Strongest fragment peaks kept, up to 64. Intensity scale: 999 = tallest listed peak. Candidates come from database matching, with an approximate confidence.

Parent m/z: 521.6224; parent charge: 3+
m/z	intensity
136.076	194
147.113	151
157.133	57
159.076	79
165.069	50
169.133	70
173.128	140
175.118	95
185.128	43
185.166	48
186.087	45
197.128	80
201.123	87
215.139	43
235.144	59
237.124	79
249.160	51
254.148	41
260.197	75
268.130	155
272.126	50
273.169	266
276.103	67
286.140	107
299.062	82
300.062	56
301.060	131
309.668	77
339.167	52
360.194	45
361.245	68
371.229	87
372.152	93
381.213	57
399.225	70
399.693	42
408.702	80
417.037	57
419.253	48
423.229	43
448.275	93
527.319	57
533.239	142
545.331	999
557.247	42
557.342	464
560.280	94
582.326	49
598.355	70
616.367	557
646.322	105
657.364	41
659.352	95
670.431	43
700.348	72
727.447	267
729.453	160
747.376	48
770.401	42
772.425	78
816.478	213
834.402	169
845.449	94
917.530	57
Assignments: 147.113 is y1, 157.133 is internal-LA-CO, 173.128 is internal-SL-CO, 185.128 is internal-LA, 197.128 is internal-IT-H2O, 201.123 is internal-SL, 215.139 is internal-IT, 260.197 is y2, 268.130 is internal-PST-H2O, 273.169 is y5²⁺, 276.103 is b2, 286.140 is internal-PST, 361.245 is y3, 371.229 is internal-KEI, 399.225 is internal-PSTI, 408.702 is b7-H2O²⁺, 448.275 is y4, 527.319 is y5-H2O, 533.239 is b4, 545.331 is y5, 582.326 is b5-CH4SO, 598.355 is y6-H2O, 616.367 is y6, 646.322 is b5, 729.453 is y7, 747.376 is b6, 770.401 is b7-CH4SO, 816.478 is y8, 834.402 is b7, 917.530 is y9
Proposed peptide: M(ox)QKEITSLAPSTIK (low, 50%) / M(ox)QKEITSLAPSTLK (low, 50%)
The sequence fits with Ile and with Leu.
Measured neutral mass: 1561.845 Da

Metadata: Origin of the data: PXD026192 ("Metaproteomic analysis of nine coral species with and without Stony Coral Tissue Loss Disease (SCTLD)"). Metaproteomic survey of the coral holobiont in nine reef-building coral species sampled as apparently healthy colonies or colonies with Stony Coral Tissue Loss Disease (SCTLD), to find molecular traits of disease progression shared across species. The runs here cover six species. Sample details: organism: Pseudodiploria strigosa; material: coral nubbin (tissue with skeleton). Cleaved with trypsin. Measurements were performed with Orbitrap Fusion Lumos as the instrument.